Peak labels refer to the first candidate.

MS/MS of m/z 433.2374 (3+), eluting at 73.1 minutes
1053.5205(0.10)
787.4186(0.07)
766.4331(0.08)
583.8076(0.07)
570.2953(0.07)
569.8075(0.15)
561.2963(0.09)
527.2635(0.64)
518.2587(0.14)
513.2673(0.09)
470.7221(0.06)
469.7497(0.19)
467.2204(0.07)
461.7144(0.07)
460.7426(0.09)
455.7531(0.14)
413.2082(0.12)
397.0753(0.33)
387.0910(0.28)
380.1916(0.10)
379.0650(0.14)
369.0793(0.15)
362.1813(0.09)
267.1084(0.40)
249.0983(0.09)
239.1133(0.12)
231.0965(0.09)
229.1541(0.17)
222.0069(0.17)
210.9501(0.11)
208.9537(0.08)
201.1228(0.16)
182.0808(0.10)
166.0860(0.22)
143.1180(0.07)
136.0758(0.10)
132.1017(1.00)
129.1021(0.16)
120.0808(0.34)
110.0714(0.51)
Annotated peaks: 132.10 y1; 267.11 b2; 380.19 b3; 467.22 b4; 413.21 b7^2; 469.75 b8^2; 1053.52 b9; 527.26 b9^2; 583.81 b10^2; 249.10 b2-18; 362.18 b3-18; 460.74 b8-18^2; 518.26 b9-18^2; 239.11 a2; 201.12 internal LS; 231.10 internal TE; 110.07 Imm-H
Top candidate: HELSKTELDIL (near certain, 99%)
Molecular formula: C57H96N14O20 | Protein match: Lysophospholipase-like protein 1 (LYPLAL1, Q5VWZ2) | Residues: 211-221

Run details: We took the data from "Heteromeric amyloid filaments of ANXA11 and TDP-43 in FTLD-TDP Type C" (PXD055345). Material from Homo sapiens was analysed. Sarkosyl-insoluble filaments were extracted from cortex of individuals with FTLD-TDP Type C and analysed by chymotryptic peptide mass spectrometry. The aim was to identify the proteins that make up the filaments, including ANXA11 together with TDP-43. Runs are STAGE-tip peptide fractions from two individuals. Conditions of this sample: material: prefrontal cortex, sarkosyl-insoluble filament extract; clinical group: FTLD-TDP type C; extract: sarkosyl-insoluble, chymotrypsin digest; fraction: 1. Protein digestion was performed with chymotrypsin. The mass spectrometer used was Q Exactive Plus, with HCD as the fragmentation method.